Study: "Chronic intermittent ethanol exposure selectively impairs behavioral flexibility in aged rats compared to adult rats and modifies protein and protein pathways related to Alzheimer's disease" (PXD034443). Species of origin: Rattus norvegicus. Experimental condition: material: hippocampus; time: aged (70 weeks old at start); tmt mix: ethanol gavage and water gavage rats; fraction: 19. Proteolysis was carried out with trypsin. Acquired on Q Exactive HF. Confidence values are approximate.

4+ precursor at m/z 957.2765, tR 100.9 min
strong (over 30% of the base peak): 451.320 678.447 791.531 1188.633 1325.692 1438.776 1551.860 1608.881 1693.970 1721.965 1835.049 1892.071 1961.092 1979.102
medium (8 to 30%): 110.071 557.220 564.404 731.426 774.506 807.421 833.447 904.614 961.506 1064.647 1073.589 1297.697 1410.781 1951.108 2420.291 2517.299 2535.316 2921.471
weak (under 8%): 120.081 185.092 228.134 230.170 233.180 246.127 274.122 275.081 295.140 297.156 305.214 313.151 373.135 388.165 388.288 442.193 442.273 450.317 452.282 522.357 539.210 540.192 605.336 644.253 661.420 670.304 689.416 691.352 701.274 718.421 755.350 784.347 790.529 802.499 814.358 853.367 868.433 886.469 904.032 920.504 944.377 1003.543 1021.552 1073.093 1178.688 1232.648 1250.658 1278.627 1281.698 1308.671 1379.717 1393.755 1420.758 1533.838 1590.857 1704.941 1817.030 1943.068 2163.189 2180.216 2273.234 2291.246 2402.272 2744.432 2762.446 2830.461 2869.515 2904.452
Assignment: [TMTpro]-HYLDQLNHILGILGSPSQEDLNC[Carbamidomethyl]IINLK[TMTpro], probability 0.99
Elemental formula: C158[13C]14H279N41[15N]4O50S | Precursor mass error: +0.6 ppm | Cleavages seen: 25 of 27 | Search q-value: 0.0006 | Protein match: Mitogen-activated protein kinase 1 (Mapk1, P63086) | Residues: 230-257 | Neutral mass: 3825.077 Da | Residues whose order the peaks leave open: L6-N7, P16-S17
Assigned peaks:
- imm H, 110.071
- internal-SP, 185.092
- internal-LN, 228.134
- internal-C[Carbamidomethyl]I-CO, 246.127
- internal-C[Carbamidomethyl]I, 274.122
- internal-NC[Carbamidomethyl], 275.081
- internal-PSQ-H2O, 295.140
- intact tag, 305.214
- internal-PSQ, 313.151
- internal-QED, 373.135
- internal-LNC[Carbamidomethyl], 388.165
- internal-PSQE, 442.193
- b1+, 442.273
- y1+, 451.320
- internal-PSQED, 557.220
- y2+, 564.404
- b2+, 605.336
- y3-NH3+, 661.420
- internal-PSQEDL, 670.304
- y3+, 678.447
- b3+, 718.421
- y4-NH3+, 774.506
- y4+, 791.531
- b4+, 833.447
- y5+, 904.614
- b5+, 961.506
- y6+, 1064.647
- b17-H2O++, 1073.093
- b17-NH3++, 1073.589
- y7+, 1178.688
- b7+, 1188.633
- a8+, 1297.697
- b8-NH3+, 1308.671
- b8+, 1325.692
- a9+, 1410.781
- b9-H2O+, 1420.758
- b9+, 1438.776
- b10-H2O+, 1533.838
- b10+, 1551.860
- b11-H2O+, 1590.857
- b11+, 1608.881
- a12+, 1693.970
- b12-NH3+, 1704.941
- b12+, 1721.965
- b13-H2O+, 1817.030
- b13+, 1835.049
- b14+, 1892.071
- a15+, 1951.108
- b15-H2O+, 1961.092
- b15+, 1979.102
- b17+, 2163.189
- b18-H2O+, 2273.234
- b18+, 2291.246
- b19-H2O+, 2402.272
- b19+, 2420.291
- b20-H2O+, 2517.299
- b20+, 2535.316
- b22-H2O+, 2744.432
- b22+, 2762.446
- b23-H2O+, 2904.452